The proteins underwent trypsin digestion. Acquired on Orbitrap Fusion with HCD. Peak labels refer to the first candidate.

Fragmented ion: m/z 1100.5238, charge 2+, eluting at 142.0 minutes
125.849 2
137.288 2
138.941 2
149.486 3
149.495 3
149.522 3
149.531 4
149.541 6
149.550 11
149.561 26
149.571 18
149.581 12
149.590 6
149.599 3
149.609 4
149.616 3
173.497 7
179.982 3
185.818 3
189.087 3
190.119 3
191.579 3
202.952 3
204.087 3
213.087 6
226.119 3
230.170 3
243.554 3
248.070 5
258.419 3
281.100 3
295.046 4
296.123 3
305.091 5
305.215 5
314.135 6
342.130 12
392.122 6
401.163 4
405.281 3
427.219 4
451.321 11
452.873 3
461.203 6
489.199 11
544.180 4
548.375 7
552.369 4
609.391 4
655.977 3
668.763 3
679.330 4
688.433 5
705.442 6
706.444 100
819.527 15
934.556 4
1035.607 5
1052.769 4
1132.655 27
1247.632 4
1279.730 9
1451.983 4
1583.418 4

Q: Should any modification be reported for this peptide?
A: Modified: yes (carbamidomethylation on C2 and a TMTpro tag on K18).

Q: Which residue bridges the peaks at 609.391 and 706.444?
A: The match is proline (P): gap 97.053, residue mass 97.053.

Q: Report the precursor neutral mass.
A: Neutral mass = 2 × (m/z − 1.00728) = 2199.033 Da.

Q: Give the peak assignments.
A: 451.32 [y1 +K[TMTpro]], 552.37 [y2 +T], 609.39 [y3 +G], 706.44 [y4 +P], 819.53 [y5 +I], 934.56 [y6 +D], 1035.61 [y7 +T], 1132.66 [y8 +P], 1279.73 [y9 +F], 248.07 [b2 +SC[Carbamidomethyl]], 305.09 [b3 +G], 392.12 [b4 +S], 688.43 [y4-H2O], 189.09 [internal ST], 213.09 [internal PD], 296.12 [internal TPD-H2O], 314.14 [internal TPD], 342.13 [internal PDE], 427.22 [internal PTDI], 461.20 [internal FPTD], 489.20 [internal PDEF], 305.22 [tag ion]

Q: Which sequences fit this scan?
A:
- SC[Carbamidomethyl]GSSTPDEFPTDIPGTK[TMTpro], 0.99